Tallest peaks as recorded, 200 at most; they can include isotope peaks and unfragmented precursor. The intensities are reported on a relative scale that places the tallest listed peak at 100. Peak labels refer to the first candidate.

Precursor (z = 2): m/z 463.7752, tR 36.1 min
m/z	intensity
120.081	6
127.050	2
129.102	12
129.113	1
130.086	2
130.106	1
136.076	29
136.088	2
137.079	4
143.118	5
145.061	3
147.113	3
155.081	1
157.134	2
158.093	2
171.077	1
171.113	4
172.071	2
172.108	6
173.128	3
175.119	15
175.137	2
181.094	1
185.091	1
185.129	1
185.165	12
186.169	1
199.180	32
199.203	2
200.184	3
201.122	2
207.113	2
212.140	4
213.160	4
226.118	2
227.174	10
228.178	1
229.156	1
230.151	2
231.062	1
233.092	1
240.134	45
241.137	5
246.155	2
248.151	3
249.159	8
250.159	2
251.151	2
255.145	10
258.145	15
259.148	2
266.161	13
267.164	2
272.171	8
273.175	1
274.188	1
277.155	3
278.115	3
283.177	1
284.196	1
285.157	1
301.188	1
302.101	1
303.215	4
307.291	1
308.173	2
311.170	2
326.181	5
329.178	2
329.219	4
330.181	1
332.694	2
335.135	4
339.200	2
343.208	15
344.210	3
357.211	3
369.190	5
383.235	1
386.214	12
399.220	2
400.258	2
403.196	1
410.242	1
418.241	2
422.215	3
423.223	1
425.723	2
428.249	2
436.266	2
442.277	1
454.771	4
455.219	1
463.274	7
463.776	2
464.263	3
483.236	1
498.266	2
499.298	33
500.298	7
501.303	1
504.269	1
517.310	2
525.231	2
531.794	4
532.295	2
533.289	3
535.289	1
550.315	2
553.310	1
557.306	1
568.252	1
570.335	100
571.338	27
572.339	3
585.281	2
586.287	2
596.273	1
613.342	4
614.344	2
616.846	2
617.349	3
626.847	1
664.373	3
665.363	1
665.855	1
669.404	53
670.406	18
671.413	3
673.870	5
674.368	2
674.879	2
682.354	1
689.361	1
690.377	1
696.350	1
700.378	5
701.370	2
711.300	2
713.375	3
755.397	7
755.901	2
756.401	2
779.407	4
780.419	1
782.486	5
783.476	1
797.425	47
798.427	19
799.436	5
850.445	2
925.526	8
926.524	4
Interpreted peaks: y1 +R = 175.119; y2 +P = 272.171; y3 +N = 386.214; y4 +I = 499.298; y5 +A = 570.335; y6 +V = 669.404; y7 +L = 782.486; b2 +GS = 145.061; b3 +L = 258.145; b4 +V = 357.211; b5 +A = 428.249; y1-NH3 = 158.093; y2-NH3 = 255.145; y3-NH3 = 369.190; y5-NH3 = 553.310; y5-NH3 2+ = 277.155; y7-NH3 2+ = 383.235; b2-H2O = 127.050; b3-H2O = 240.134; b4-H2O = 339.200; b5-H2O = 410.242; a3 = 230.151; a4 = 329.219; a5 = 400.258; parent-H2O 2+ = 454.771; parent 2+ = 463.776; internal-VA-CO = 143.118; internal-AI-CO = 157.134; internal-VA = 171.113; internal-SL-CO = 173.128; internal-AI = 185.129; internal-LV-CO = 185.165; internal-SL = 201.122; internal-LV = 213.160; internal-LVA = 284.196; Imm-R = 129.113; internal-LV-CO iso1 = 186.169; b3-H2O iso1 = 241.137; b3 iso1 = 259.148; y2 iso1 = 273.175; y4 iso1 = 500.298; y4 iso2 = 501.303; y5 iso1 = 571.338; y5 iso2 = 572.339; y6 iso1 = 670.406; y6 iso2 = 671.413
Rank 1: GSLVAINPR (confidence 99%)
PTMs: none; Elemental formula: C40H71N13O12; Calculated monoisotopic mass: 925.5345 Da; Mass error: +1.4 ppm; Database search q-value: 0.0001; Organism: Dicentrarchus labrax

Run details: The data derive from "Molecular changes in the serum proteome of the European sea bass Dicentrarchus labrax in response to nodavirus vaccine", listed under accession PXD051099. organism=Dicentrarchus labrax. Recorded for this sample: material: blood serum. Cleaved with trypsin. Which instrument? Orbitrap Exploris 480.